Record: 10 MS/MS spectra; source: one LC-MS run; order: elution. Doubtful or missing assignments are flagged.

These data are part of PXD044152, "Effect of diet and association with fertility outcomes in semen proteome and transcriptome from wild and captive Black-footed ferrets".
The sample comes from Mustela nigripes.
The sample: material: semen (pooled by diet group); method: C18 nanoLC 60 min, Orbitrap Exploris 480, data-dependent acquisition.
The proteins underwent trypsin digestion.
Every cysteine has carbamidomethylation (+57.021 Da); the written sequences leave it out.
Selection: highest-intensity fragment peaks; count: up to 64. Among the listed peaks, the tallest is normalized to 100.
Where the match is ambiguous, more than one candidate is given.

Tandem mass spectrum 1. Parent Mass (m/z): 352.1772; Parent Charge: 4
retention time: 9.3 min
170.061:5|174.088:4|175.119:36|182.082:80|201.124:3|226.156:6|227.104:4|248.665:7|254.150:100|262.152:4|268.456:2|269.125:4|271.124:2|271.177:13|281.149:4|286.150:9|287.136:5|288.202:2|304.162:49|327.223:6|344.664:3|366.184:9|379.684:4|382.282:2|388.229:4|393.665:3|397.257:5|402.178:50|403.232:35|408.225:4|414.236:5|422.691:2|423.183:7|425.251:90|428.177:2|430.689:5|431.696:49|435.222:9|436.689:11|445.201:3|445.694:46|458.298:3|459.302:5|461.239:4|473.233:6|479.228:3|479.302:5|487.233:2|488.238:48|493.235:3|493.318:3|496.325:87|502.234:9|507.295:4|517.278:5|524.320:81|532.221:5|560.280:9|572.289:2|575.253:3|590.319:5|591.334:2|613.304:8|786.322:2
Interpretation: MREDRDSLVER
Posterior probability: 99%
Next best: -
Mods: none; Monoisotopic mass: 1404.6780 Da; Bond coverage: 7 of 10; Stretches of unproven order: M1-D4
Matched peaks:
* 175.119 = y1+
* 304.162 = y2+
* 403.232 = y3+
* 532.221 = b4+
* 344.664 = b5++
* 402.178 = b6++
* 268.456 = b6+++
* 445.694 = b7++
* 502.234 = b8++
* 286.150 = y2-H2O+
* 287.136 = y2-NH3+
* 271.124 = b2-NH3+
* 786.322 = b6-NH3+
* 393.665 = b6-NH3++
* 436.689 = b7-H2O++
* 493.235 = b8-H2O++

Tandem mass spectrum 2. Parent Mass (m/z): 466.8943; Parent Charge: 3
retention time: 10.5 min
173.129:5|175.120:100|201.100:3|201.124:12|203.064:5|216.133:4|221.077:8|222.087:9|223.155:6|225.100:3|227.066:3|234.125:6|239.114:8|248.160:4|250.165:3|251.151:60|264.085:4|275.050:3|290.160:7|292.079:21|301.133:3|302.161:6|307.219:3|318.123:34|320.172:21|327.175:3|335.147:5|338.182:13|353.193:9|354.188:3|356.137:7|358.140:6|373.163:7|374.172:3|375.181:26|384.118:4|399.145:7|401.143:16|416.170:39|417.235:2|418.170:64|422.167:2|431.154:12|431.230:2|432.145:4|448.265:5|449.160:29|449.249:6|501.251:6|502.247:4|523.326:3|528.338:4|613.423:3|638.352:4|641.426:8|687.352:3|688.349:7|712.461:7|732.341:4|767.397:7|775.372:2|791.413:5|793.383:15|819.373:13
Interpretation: unknown

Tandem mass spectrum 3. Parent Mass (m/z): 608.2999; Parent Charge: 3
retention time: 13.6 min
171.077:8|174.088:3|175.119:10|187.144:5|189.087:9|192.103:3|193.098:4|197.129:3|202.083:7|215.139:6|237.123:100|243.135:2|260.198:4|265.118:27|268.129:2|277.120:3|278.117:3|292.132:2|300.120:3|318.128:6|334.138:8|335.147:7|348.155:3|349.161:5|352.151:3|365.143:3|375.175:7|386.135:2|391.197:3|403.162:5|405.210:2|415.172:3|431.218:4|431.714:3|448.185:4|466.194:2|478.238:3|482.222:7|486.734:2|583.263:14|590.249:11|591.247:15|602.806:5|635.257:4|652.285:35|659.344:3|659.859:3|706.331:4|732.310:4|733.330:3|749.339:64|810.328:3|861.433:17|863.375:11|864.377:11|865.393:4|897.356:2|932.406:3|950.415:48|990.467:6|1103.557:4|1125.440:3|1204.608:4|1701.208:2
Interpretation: STSTELTIEPEKASSDK
Posterior probability: 90%
Next best: -
Mods: none; Monoisotopic mass: 1821.8844 Da; Bond coverage: 6 of 16; Stretches of unproven order: S1-T2, S3-E5, P10-K17
Matched peaks:
* 861.433 = y8+
* 431.218 = y8++
* 990.467 = y9+
* 1103.557 = y10+
* 1204.608 = y11+
* 602.806 = y11++
* 659.344 = y12++
* 189.087 = b2+
* 486.734 = y9-H2O++
* 171.077 = b2-H2O+

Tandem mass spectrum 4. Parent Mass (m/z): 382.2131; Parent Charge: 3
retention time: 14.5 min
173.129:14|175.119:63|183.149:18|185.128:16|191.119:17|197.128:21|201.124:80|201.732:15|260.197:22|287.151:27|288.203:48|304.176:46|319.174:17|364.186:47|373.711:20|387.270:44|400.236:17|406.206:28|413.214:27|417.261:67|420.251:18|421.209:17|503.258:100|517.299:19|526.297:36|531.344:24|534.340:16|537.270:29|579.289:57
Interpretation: FRIPQPSSGR
Posterior probability: 95%
Next best: -
Mods: none; Monoisotopic mass: 1143.6149 Da; Bond coverage: 6 of 9; Stretches of unproven order: F1-R2, P4-Q5, S8-G9
Matched peaks:
* 175.119 = y1+
* 319.174 = y3+
* 406.206 = y4+
* 503.258 = y5+
* 304.176 = b2+
* 417.261 = b3+
* 287.151 = b2-NH3+
* 400.236 = b3-NH3+

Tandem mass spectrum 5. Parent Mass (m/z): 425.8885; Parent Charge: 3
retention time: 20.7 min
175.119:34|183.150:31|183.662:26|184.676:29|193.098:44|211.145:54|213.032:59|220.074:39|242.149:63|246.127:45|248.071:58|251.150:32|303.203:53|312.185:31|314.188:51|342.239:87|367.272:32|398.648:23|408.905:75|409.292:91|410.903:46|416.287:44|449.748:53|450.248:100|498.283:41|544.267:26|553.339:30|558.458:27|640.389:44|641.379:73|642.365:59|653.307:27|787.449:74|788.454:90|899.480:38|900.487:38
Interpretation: SCLQFSHLGVK
Posterior probability: 98%
Next best: -
Mods: only the fixed ones; Monoisotopic mass: 1274.6441 Da; Bond coverage: 6 of 10; Protein match: Lipase I (LIPI, M3YGZ2); Stretches of unproven order: S1-C2, L3-Q4, G9-K11
Matched peaks:
* 303.203 = y3+
* 416.287 = y4+
* 553.339 = y5+
* 640.389 = y6+
* 787.449 = y7+
* 248.071 = b2+
* 312.185 = y6-NH3++
* 449.748 = y8-NH3++
* 220.074 = a2+

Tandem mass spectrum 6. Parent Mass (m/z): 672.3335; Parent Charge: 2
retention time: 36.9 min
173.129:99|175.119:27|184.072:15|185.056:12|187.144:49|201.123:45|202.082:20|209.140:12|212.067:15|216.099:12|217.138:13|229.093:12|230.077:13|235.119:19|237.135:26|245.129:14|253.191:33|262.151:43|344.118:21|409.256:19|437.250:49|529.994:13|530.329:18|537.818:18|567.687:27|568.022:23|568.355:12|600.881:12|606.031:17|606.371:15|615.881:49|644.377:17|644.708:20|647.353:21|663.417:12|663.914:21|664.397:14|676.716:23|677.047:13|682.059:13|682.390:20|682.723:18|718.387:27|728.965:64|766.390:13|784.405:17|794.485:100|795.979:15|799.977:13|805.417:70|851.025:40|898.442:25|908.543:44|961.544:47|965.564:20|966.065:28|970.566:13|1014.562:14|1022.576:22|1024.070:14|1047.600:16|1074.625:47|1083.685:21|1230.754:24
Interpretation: unknown

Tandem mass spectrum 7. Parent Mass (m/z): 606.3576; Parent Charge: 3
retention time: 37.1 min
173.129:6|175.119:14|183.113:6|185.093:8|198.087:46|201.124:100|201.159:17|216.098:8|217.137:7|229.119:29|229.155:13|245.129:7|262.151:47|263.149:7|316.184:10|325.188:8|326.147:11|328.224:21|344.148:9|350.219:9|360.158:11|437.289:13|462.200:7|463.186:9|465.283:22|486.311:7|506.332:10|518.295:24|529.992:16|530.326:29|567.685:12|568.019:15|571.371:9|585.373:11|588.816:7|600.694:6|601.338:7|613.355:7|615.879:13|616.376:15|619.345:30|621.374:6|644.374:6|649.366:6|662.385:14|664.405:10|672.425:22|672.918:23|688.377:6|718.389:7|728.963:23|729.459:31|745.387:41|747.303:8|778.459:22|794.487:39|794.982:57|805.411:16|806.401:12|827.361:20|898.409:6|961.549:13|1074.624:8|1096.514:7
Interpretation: no peptide assigned

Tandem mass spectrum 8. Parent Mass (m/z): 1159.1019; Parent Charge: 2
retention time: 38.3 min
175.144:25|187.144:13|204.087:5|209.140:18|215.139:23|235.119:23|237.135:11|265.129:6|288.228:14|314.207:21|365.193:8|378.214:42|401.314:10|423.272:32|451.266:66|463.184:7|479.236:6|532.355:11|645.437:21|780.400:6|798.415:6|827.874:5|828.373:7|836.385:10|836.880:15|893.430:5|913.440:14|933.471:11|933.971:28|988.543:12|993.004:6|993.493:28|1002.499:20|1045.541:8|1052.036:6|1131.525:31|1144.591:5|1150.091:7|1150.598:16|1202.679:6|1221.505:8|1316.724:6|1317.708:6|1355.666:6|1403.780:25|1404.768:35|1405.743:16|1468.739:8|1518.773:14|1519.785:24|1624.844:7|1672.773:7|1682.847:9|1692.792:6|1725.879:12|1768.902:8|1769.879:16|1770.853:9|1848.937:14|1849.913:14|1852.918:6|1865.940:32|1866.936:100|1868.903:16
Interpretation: NLHNITGVLMTDSDFVSAVKR
Posterior probability: 90%
Next best: -
Mods: none; Monoisotopic mass: 2316.1896 Da; Bond coverage: 7 of 20; Protein match: A-kinase anchor protein 4 (AKAP4, A0A8U0MUB6); Stretches of unproven order: N1-L2, G7-V8, M10-R21
Matched peaks:
* 1355.666 = y12+
* 1468.739 = y13+
* 1624.844 = y15+
* 1725.879 = y16+
* 1045.541 = y19++
* 365.193 = b3+
* 479.236 = b4+
* 1150.091 = prec-H2O++
* 1150.598 = prec-NH3++

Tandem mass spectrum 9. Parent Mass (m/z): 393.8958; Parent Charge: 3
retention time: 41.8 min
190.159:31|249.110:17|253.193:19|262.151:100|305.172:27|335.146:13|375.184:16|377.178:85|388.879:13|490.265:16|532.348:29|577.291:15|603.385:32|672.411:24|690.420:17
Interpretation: LVVPPPSDSLR
Posterior probability: 30%
Next best: -
Matched peaks:
* 490.265 = y4+
* 577.291 = y5+
* 603.385 = b6+
* 690.420 = b7+
* 672.411 = b7-H2O+

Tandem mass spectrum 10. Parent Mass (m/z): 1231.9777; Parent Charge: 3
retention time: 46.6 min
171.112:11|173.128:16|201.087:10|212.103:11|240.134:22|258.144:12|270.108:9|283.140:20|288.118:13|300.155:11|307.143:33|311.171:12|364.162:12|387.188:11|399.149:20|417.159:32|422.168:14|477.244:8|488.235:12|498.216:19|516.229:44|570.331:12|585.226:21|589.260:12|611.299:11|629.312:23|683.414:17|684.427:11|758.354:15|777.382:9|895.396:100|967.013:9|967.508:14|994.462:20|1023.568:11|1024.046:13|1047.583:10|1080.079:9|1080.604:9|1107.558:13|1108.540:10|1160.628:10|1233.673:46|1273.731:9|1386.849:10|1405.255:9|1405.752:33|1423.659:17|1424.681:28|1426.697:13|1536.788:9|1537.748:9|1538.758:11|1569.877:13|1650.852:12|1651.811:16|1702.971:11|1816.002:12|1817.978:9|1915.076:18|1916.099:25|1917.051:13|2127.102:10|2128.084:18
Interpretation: ESAEVIEKPPIYVLPEHILLGCVIVPNVYDCK
Posterior probability: 90%
Next best: -
Mods: only the fixed ones; Monoisotopic mass: 3692.9198 Da; Bond coverage: 11 of 31; Protein match: WAP domain-containing protein (M3Z1Q0); Stretches of unproven order: E1-A3, K8-L20, G21-I24, P26-V28, C31-K32
Matched peaks:
* 307.143 = y2+
* 422.168 = y3+
* 585.226 = y4+
* 895.396 = y7+
* 994.462 = y8+
* 1423.659 = y12+
* 288.118 = b3+
* 417.159 = b4+
* 516.229 = b5+
* 629.312 = b6+
* 758.354 = b7+
* 270.108 = b3-H2O+
* 399.149 = b4-H2O+
* 498.216 = b5-H2O+
* 611.299 = b6-H2O+
* 488.235 = a5+
* 300.155 = internal AEV
* 311.171 = internal VPN
* 364.162 = internal PEH
* 387.188 = internal SAEV
* 477.244 = internal LPEH
* 589.260 = internal PNVYD
* 683.414 = internal PPIYVL